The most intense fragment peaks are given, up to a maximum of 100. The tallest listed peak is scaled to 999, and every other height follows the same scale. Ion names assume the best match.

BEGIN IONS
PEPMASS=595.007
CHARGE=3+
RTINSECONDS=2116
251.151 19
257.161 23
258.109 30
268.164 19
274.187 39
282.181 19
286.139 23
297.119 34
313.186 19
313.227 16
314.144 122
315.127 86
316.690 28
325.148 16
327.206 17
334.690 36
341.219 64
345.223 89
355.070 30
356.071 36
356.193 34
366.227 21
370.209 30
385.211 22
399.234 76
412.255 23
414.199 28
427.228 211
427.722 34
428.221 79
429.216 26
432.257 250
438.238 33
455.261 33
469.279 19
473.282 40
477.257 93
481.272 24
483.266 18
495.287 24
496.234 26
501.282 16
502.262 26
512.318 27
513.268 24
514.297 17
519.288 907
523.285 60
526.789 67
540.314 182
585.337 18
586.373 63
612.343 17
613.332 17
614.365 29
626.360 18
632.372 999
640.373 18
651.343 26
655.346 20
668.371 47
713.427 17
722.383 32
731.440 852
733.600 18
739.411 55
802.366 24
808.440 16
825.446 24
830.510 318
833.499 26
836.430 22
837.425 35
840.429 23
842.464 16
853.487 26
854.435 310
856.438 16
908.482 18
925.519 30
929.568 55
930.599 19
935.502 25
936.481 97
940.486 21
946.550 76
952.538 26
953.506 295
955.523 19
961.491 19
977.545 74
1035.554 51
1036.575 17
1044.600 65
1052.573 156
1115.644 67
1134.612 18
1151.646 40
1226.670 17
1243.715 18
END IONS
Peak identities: y2-NH3 at 257.161, y2 at 274.187, internal ADV at 286.139, b3-NH3 at 297.119, internal IQA at 313.186, b3 at 314.144, internal QAD at 315.127, y6²⁺ at 316.690, internal NLI at 341.219, y3 at 345.223, internal QNL at 356.193, y7²⁺ at 366.227, internal ADVV at 385.211, a4 at 399.234, internal QADV at 414.199, b4 at 427.228, y4 at 432.257, internal QNLI at 469.279, y5-H2O at 501.282, y5-NH3 at 502.262, a5 at 512.318, y10-NH3²⁺ at 514.297, y5 at 519.288, b5-NH3 at 523.285, b5 at 540.314, y6-H2O at 614.365, y6 at 632.372, a6 at 640.373, b6-NH3 at 651.343, b6 at 668.371, y7-H2O at 713.427, b7-NH3 at 722.383, y7 at 731.440, b7 at 739.411, y8 at 830.510, b8-H2O at 836.430, b8 at 854.435, y9 at 929.568, b9-H2O at 935.502, b9-NH3 at 936.481, b9 at 953.506, b10-NH3 at 1035.554, y10 at 1044.600, b10 at 1052.573, y11 at 1115.644, b11-NH3 at 1134.612, b11 at 1151.646, y12-NH3 at 1226.670
Candidates, best first:
  AQNLIQADVVVISSAVR 0.99
Modified residues: none
Theoretical neutral mass: 1781.9999 Da
Intensity explained: 80%
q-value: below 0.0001
From protein: UDP-N-acetylmuramate--L-alanine ligase (murC, Q1D0T1)
Species: Myxococcus xanthus

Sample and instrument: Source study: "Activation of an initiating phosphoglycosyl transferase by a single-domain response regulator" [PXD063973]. Organism(s): Myxococcus xanthus DK 1622. Experimental condition: strain: DK1622 background; material: cells. The proteins were cleaved with trypsin. The fragmentation method was HCD, and the measurements were made on Orbitrap Exploris 480.